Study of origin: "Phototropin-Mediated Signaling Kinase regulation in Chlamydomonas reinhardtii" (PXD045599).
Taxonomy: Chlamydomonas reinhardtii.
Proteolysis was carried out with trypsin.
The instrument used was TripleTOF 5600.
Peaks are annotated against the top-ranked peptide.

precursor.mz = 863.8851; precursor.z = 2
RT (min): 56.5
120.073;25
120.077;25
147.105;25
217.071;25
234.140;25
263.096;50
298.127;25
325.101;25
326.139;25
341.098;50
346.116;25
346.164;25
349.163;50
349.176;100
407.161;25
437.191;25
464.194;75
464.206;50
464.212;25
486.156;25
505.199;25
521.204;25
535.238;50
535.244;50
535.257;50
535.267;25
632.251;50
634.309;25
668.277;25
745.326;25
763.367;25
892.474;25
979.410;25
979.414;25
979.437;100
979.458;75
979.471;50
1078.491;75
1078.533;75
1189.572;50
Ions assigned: y3 at 349.176 | b4 at 407.161 | y4 at 464.194 | b5 at 521.204 | y5 at 535.238 | y6 at 634.309 | y7-H2O at 745.326 | y9 at 979.414 | y10 at 1078.491
First choice: GSFDNQVSEEVADDSK [99%]
PTMs: none
Elemental formula: C70H107N19O32
Calculated monoisotopic mass: 1725.7330 Da
Precursor mass error: +13.1 ppm
Bond coverage: 8 of 15
Protein's organism: Chlamydomonas reinhardtii
Measured neutral mass: 1725.756 Da
Termini: one end was not made by the enzyme
Residues the ladder does not order: G1-D4, S8-E10, D14-K16